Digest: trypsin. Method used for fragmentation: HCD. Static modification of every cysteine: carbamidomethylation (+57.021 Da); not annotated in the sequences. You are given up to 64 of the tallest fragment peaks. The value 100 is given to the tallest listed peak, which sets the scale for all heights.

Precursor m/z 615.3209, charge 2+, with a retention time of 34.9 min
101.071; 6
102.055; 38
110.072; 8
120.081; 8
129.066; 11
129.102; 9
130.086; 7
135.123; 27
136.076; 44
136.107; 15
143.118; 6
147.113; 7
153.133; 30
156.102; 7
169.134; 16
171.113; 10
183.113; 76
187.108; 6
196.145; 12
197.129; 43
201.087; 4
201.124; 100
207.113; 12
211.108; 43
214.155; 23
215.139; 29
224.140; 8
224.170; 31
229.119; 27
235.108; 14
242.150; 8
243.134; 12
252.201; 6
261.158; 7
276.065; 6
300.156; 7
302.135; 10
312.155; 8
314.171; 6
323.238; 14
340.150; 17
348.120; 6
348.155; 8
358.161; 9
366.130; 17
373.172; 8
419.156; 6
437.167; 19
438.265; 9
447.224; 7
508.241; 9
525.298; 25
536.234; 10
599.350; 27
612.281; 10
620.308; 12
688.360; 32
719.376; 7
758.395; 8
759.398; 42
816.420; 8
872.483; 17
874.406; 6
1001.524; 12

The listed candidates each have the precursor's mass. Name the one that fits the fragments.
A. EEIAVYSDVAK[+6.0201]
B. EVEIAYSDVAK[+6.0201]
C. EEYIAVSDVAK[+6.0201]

Answer: B
How many b and y ions does each candidate match? 6 for A, 11 for B and 5 for C.

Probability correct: 99%
Assignments: {"153.133": "y1", "224.170": "y2", "323.238": "y3", "438.265": "y4", "525.298": "y5", "688.360": "y6", "759.398": "y7", "872.483": "y8", "1001.524": "y9", "229.119": "b2", "358.161": "b3", "135.123": "y1-H2O", "136.107": "y1-NH3", "211.108": "b2-H2O", "340.150": "b3-H2O", "102.055": "a1", "201.124": "a2", "143.118": "internal VA-CO", "171.113": "internal VA", "207.113": "internal AY-CO", "215.139": "internal EI-CO", "235.108": "internal AY", "243.134": "internal EI", "302.135": "internal SDV", "314.171": "internal EIA", "348.120": "internal YSD-H2O", "366.130": "internal YSD", "373.172": "internal SDVA", "437.167": "internal AYSD", "136.076": "immonium Y"}